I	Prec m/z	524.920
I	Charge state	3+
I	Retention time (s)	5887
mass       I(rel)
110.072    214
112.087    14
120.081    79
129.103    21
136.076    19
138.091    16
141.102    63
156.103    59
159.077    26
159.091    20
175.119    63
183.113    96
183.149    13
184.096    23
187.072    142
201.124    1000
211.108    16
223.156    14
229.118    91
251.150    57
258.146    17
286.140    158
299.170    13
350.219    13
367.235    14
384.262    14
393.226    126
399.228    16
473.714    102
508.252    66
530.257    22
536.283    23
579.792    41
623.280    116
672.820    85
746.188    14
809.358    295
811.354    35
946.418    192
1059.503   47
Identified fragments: [(175.119, "y1+ +R"), (393.226, "y3+ +FA"), (508.252, "y4+ +D"), (623.280, "y5+ +D"), (809.358, "y6+ +W"), (946.418, "y7+ +H"), (473.714, "y7++"), (1059.503, "y8+ +L"), (530.257, "y8++"), (579.792, "y9++ +V"), (672.820, "y11++ +GE"), (229.118, "b2+ +DL"), (286.140, "b3+ +G"), (211.108, "b2-H2O+"), (201.124, "a2+"), (258.146, "a3+"), (159.077, "internal GE-CO"), (187.072, "internal GE"), (223.156, "internal LH-CO"), (251.150, "internal LH"), (350.219, "internal VLH"), (399.228, "internal LGEV"), (110.072, "imm. H"), (112.087, "imm. R-NH3"), (120.081, "imm. F"), (159.091, "imm. W")]
Best candidate: DLGEVLHWDDFAR
P(correct): 99%
PTMs: none; Molecular formula: C71H101N19O22; Calculated monoisotopic mass: 1571.7369 Da; Cleavages seen: 10 of 12; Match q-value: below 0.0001; Protein match: 1-deoxy-D-xylulose 5-phosphate reductoisomerase (dxr, A1B969); Position in protein: 368-380; Residues the ladder does not order: D1-L2, F11-A12

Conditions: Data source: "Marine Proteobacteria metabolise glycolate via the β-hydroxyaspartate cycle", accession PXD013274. The sample derives from Paracoccus denitrificans PD1222. Enzyme used for proteolysis: trypsin. Data were collected on Q Exactive.